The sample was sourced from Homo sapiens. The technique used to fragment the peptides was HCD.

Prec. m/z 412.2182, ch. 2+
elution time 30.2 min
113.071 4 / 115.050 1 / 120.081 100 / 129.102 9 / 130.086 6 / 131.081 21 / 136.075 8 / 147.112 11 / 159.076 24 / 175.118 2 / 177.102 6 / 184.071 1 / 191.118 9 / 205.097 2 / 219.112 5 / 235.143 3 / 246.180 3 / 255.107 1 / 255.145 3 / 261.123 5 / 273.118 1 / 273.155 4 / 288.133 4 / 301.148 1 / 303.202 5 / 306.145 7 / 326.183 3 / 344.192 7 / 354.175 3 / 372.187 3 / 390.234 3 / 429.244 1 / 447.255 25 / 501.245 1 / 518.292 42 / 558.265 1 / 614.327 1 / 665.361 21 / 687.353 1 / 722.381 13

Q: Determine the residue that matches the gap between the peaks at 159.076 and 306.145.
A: The gap equals 147.069 and corresponds to phenylalanine (F), which has a residue mass of 147.068.

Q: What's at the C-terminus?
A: Lysine, symbol K.

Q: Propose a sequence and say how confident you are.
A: TGFAGSGVK (99%)

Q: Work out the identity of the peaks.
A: 120.081 imm F, 518.292 y6, 447.255 y5, 159.076 b2, 131.081 a2, 665.361 y7, 722.381 y8, 147.112 y1, 129.102 y1-H2O, 191.118 FA-CO internal, 306.145 b3, 177.102 GF-CO internal, 130.086 y1-NH3, 303.202 y3, 219.112 FA internal, 288.133 b3-H2O, 246.180 y2, 390.234 y4, 205.097 GF internal, 273.118 AGSG internal, 429.244 y5-H2O, 301.148 GSGV internal